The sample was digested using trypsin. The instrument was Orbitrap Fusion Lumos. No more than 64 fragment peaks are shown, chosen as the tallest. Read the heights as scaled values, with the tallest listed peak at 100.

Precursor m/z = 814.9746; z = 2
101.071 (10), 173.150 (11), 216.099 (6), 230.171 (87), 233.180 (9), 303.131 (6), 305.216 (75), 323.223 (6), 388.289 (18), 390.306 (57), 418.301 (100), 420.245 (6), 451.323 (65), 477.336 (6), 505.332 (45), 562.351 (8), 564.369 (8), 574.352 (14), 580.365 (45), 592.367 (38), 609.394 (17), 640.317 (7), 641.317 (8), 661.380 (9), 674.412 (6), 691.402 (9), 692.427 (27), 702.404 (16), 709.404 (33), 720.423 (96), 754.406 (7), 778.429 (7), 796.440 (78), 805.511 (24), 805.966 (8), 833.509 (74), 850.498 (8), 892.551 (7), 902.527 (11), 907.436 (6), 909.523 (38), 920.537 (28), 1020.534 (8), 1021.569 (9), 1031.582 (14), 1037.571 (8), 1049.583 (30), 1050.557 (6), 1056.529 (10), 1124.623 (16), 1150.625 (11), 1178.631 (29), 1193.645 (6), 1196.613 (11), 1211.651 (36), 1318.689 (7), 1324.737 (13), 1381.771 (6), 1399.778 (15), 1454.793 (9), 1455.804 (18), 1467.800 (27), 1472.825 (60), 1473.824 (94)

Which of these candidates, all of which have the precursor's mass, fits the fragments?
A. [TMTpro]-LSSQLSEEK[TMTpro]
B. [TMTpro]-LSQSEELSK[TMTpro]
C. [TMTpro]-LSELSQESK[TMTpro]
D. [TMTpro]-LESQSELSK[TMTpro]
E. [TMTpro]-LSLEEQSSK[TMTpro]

Answer: A
Matched b and y fragment ions: 16 for A, 8 for B, 6 for C, 4 for D and 6 for E.

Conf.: firm
Ion assignments:
451.323 → y1
580.365 → y2
709.404 → y3
796.440 → y4
909.523 → y5
1037.571 → y6
1124.623 → y7
1211.651 → y8
418.301 → b1
505.332 → b2
592.367 → b3
720.423 → b4
833.509 → b5
920.537 → b6
1049.583 → b7
1178.631 → b8
562.351 → y2-H2O
691.402 → y3-H2O
778.429 → y4-H2O
1193.645 → y8-H2O
574.352 → b3-H2O
702.404 → b4-H2O
902.527 → b6-H2O
1031.582 → b7-H2O
390.306 → a1
477.336 → a2
564.369 → a3
692.427 → a4
805.511 → a5
892.551 → a6
1150.625 → a8
805.966 → parent-H2O 2+
216.099 → internal SQ
303.131 → internal SSQ
101.071 → Q immonium
305.216 → cleaved tag